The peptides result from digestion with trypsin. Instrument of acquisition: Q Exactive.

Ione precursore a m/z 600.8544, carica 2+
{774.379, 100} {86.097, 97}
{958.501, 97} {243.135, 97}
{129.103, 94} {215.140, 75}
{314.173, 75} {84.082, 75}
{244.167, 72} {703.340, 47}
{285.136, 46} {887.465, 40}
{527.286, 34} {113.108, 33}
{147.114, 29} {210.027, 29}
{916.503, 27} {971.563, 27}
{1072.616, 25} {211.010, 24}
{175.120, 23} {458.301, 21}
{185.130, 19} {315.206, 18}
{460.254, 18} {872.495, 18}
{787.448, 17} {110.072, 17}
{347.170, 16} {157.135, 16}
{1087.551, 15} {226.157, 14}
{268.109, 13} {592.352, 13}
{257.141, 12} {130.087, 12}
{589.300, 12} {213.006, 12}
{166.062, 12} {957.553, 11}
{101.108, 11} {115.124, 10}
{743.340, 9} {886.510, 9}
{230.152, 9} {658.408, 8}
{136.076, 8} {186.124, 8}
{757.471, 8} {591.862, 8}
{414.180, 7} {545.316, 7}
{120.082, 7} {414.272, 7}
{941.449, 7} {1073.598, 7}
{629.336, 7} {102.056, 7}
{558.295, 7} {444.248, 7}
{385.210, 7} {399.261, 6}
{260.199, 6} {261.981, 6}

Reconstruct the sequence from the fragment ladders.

The precursor at m/z 600.8544 with charge 2+ has a neutral mass of 1199.694 Da.

y series, C-terminal end first, starting from the mass of water plus a proton (19.018):
y1 147.114: +128.096 = K
y2 244.167: +97.053 = P
y3 315.206: +71.039 = A
y4 414.272: +99.066 = V
y5 545.316: +131.044 = M
y6 658.408: +113.092 = L/I
y7 757.471: +99.063 = V
y8 872.495: +115.024 = D
y9 971.563: +99.068 = V
y10 1072.616: +101.053 = T
Subtract the last y ion from the whole peptide (MH+): 128.09 = K

For the b series, read from the N-terminus and start from a proton (1.007):
b2 230.152: +229.145 = a gap that may be K + T (this step gives no order)
b4 444.248: +214.096 = a gap that may be D + V (this step gives no order)
b(n) 787.448: +343.200 = a gap that this step does not resolve
b(n) 886.510: +99.062 = V
b(n) 957.553: +71.043 = A
Last b -> MH+ - H2O (whole peptide): 225.14 = a gap that may be K + P (this step gives no order)

Assigned peptide KTVDVLMVAPK, theoretical mass 1199.695 Da. Note that the steps do not separate L from I.

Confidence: 0.99
Matched peaks:
Imm-K-NH3: 84.082
Imm-L/I: 86.097
a1: 101.108
y1-H2O: 129.103
y1-NH3: 130.087
y1: 147.114
y2-H2O: 226.157
b2: 230.152
y2: 244.167
y3: 315.206
y4: 414.272
b4: 444.248
y5: 545.316
p-H2O^2+: 591.862
p-NH3^2+: 592.352
y6: 658.408
y7: 757.471
b7: 787.448
y8: 872.495
b8: 886.510
b9: 957.553
y9: 971.563
y10: 1072.616
Probable co-eluting peptide: LEALANELGDR/2 at m/z 600.82, with y1 175.120, b2 243.135, b3 314.173, y3 347.170, y4 460.254, y5 589.300, y6 703.340, y7 774.379, y8 887.465, y9 958.501, y10 1087.551